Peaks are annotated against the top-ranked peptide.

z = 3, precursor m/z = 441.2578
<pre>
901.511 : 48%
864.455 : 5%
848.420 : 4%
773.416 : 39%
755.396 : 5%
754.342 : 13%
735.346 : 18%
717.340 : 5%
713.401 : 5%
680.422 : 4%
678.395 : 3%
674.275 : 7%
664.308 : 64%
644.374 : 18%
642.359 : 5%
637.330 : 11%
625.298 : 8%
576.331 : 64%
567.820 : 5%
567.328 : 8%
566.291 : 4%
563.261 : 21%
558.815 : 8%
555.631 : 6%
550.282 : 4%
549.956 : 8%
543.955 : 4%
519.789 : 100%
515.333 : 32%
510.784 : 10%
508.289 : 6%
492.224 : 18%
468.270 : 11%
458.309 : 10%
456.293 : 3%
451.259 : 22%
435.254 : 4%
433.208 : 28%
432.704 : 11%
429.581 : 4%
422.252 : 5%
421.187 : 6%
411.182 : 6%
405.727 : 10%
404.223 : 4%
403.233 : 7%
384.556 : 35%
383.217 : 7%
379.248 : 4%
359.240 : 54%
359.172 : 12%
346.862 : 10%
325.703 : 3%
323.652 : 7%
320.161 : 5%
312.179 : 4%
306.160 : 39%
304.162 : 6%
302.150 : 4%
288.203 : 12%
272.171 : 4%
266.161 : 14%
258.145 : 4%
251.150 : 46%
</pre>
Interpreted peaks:
288.203: y2
359.240: y3
458.309: y4
515.333: y5
644.374: y6
773.416: y7
901.511: y8
451.259: y8++
519.789: y9++
346.862: y9+++
576.331: y10++
384.556: y10+++
422.252: y11+++
678.395: b6
404.223: b7++
864.455: b8
510.784: y9-H2O++
567.328: y10-H2O++
567.820: y10-NH3++
435.254: parent-H2O+++
251.150: internal LH
258.145: internal KE
266.161: internal HK
379.248: internal LHK
508.289: internal LHKE
Ranking:
  GILHKEEGVALR | 99%
Molecular formula: C58H100N18O17; Explained intensity: 58%; Cleavages seen: 10 of 11; Source protein: Alkyl hydroperoxide reductase C (ahpC, Q1DC07); Residues: 113-124; Protein's organism: Myxococcus xanthus; Observed mass: 1320.752 Da; Termini: one end was not made by the enzyme; Order not fixed by the main ion series: L11-R12

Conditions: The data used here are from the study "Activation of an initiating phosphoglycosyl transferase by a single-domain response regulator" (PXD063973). Sample source (organism): Myxococcus xanthus DK 1622. The sample: strain: DK1622 background; material: cells. Proteolytic enzyme: trypsin. Instrument = Orbitrap Exploris 480; fragmentation = HCD.